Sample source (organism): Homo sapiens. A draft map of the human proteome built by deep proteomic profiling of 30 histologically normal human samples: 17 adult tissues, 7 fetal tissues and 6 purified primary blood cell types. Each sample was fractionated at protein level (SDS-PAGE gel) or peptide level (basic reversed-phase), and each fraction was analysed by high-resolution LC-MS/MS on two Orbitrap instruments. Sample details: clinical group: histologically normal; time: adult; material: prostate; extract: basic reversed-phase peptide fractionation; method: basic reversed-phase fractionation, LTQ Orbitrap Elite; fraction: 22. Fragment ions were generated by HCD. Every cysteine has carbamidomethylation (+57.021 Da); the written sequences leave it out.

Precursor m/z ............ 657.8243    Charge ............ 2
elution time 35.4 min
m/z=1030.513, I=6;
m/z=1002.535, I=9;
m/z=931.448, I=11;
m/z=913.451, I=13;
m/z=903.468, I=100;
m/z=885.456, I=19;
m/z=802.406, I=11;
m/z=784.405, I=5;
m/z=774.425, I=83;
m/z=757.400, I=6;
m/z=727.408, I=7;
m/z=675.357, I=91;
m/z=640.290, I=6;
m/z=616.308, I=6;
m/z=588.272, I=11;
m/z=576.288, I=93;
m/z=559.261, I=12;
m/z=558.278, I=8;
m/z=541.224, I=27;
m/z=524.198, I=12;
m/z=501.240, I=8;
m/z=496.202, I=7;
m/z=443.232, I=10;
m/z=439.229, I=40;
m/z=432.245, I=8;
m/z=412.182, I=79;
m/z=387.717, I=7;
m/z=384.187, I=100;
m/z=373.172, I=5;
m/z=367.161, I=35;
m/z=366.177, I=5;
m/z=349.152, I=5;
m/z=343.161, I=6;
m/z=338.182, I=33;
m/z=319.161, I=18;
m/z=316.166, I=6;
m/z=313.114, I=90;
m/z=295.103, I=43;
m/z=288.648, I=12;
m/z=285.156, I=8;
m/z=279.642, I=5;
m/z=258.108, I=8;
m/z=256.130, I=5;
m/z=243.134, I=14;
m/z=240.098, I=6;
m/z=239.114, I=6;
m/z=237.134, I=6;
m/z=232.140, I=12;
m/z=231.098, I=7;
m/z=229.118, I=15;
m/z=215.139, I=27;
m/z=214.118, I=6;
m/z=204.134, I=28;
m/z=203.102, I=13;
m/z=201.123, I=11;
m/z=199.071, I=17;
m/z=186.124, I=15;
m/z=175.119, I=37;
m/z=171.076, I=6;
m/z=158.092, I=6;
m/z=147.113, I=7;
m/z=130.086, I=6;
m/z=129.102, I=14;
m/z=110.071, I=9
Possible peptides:
1) [-17.0265]-QSNVEVVHTYR (0.99)
Measured neutral mass: 1313.634 Da
Order not shown by the fragments: Q1-S2
Marked peaks:
m/z 175.12: y1 +R
m/z 338.18: y2 +Y
m/z 439.23: y3 +T
m/z 576.29: y4 +H
m/z 675.36: y5 +V
m/z 774.43: y6 +V
m/z 387.72: y6++
m/z 903.47: y7 +E
m/z 1002.54: y8 +V
m/z 199.07: b2 +[-17.0265]-QS
m/z 313.11: b3 +N
m/z 412.18: b4 +V
m/z 541.22: b5 +E
m/z 640.29: b6 +V
m/z 158.09: y1-NH3
m/z 558.28: y4-H2O
m/z 559.26: y4-NH3
m/z 757.40: y6-NH3
m/z 885.46: y7-H2O
m/z 443.23: y7-H2O++
m/z 295.10: b3-H2O
m/z 524.20: b5-NH3
m/z 171.08: a2
m/z 384.19: a4
m/z 186.12: NV-CO internal
m/z 201.12: VE-CO internal
m/z 214.12: NV internal
m/z 229.12: VE internal
m/z 237.13: VH internal
m/z 239.11: HT internal
m/z 343.16: NVE internal
m/z 110.07: imm. H